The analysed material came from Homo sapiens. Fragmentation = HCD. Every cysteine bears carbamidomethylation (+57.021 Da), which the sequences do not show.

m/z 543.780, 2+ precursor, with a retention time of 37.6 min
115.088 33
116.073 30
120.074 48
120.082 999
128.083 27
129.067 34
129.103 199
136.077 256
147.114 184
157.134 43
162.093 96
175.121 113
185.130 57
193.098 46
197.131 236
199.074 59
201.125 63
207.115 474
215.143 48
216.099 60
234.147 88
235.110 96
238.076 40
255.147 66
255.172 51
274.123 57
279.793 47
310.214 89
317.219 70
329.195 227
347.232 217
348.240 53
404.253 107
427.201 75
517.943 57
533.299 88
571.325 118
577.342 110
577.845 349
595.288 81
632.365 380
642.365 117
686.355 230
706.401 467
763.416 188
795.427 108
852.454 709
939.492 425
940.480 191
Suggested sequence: FSGYVESGLK - 99%
Modified residues: none; Calculated monoisotopic mass: 1085.5393 Da; Bond coverage: 8 of 9; Taxon: Homo sapiens; Stretches of unproven order: G8-L9
Fragment annotation: 120.082 [imm. F]; 129.103 [y1-H2O]; 136.077 [imm. Y]; 147.114 [y1]; 207.115 [a2]; 235.110 [b2]; 274.123 [b3-H2O]; 317.219 [y3]; 404.253 [y4]; 533.299 [y5]; 632.365 [y6]; 795.427 [y7]; 852.454 [y8]; 939.492 [y9]